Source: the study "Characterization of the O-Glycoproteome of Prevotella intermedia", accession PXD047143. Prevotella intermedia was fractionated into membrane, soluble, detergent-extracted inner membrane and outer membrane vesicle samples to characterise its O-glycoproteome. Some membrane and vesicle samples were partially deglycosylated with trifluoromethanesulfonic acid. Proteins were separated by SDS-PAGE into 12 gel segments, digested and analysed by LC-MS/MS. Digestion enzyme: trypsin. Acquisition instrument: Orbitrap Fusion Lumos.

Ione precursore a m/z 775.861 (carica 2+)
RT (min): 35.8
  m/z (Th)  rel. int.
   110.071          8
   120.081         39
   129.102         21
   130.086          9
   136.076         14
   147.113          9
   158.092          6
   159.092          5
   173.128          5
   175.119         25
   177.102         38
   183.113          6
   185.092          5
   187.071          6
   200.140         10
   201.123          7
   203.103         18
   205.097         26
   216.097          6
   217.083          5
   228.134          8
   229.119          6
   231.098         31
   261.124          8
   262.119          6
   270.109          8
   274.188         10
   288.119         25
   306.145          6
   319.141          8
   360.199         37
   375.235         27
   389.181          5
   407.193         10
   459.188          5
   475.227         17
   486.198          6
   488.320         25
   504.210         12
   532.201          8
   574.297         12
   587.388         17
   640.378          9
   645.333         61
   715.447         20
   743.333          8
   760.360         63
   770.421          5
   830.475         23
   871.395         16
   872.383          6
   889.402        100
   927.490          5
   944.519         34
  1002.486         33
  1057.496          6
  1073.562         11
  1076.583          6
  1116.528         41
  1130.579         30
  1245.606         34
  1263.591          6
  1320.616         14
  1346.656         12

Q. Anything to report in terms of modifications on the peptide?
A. Yes, report deamidation on N8.

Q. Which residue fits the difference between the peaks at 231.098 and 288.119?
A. Delta = 57.021; match: glycine (G) (residue mass 57.021).

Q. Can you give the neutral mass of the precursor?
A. 1549.707 Da = 2 × (m/z − 1.00728).

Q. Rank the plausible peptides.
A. {"TEGFNIEN[Deamidated]AVDANR": "very high"}

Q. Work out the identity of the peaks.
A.
m/z 120.081: imm F
m/z 158.092: y1-NH3
m/z 175.119: y1
m/z 177.102: int(GF-CO)
m/z 187.071: int(EG)
m/z 200.140: int(NI-CO)
m/z 203.103: a2
m/z 205.097: int(GF)
m/z 228.134: int(NI)
m/z 231.098: b2
m/z 262.119: int(FN)
m/z 270.109: b3-H2O
m/z 288.119: b3
m/z 319.141: int(GFN)
m/z 360.199: y3
m/z 475.227: y4
m/z 532.201: b5-NH3
m/z 574.297: y5
m/z 645.333: y6
m/z 743.333: y7-NH3
m/z 760.360: y7
m/z 871.395: y8-H2O
m/z 872.383: y8-NH3
m/z 889.402: y8
m/z 1002.486: y9
m/z 1116.528: y10
m/z 1263.591: y11
m/z 1320.616: y12

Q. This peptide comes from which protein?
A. PKD domain-containing protein (CTM58_04565, A0A2M8TU43), residues 231 to 244 (not unique: other genes encoding it, 12).